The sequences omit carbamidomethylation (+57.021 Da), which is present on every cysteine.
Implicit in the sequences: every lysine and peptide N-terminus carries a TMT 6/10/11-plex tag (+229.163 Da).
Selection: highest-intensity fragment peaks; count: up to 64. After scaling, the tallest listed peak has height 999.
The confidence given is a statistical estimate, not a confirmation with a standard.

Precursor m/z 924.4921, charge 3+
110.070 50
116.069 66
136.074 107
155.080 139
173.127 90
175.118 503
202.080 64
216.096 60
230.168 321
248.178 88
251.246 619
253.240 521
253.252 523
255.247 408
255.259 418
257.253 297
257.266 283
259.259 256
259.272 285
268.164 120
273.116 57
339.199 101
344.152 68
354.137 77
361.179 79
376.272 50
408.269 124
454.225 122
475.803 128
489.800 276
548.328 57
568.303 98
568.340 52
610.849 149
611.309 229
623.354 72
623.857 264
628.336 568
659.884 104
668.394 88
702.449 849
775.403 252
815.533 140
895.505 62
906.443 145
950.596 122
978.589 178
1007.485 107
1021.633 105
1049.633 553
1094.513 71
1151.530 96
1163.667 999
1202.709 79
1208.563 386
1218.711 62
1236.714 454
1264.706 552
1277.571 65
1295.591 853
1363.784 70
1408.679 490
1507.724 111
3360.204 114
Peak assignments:
- 175.118: y1
- 361.179: y3
- 628.336: y6
- 775.403: y7
- 906.443: y8
- 1007.485: y9
- 1094.513: y10
- 1151.530: y11
- 1208.563: y12
- 1295.591: y13
- 1408.679: y14
- 1507.724: y15
- 702.449: b2
- 815.533: b3
- 408.269: b3(2+)
- 978.589: b4
- 489.800: b4(2+)
- 1049.633: b5
- 1163.667: b6
- 1264.706: b7
- 1363.784: b8
- 273.116: y2-NH3
- 344.152: y3-NH3
- 611.309: y6-NH3
- 1277.571: y13-H2O
- 623.857: b7-H2O(2+)
- 950.596: a4
- 1021.633: a5
- 155.080: int(PG)
- 202.080: int(SGG)
- 216.096: int(NT)
- 268.164: int(PGI)
- 339.199: int(PGIA)
- 454.225: int(PGIAD)
- 136.074: imm Y
- 230.168: tag ion
Proposed peptide: KDLYANTVLSGGSTMFPGIADR
Estimated confidence: 0.99
Mods: only the fixed ones; Mass error: -6.7 ppm; Intensity explained: 63%; Order not shown by the fragments: K1-D2, P17-I19, A20-D21

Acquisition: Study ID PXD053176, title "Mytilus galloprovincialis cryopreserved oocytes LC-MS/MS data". Organism: Mytilus galloprovincialis. Conditions of this sample: material: oocytes; multiplexed conditions: seawater control, DMSO 1.5 M, ethylene glycol 1.5 M, each cryoprotectant with flash freezing or monitored slow freezing; fraction: 7. Protease for the digest: trypsin. Spectra were acquired on LTQ Orbitrap Elite.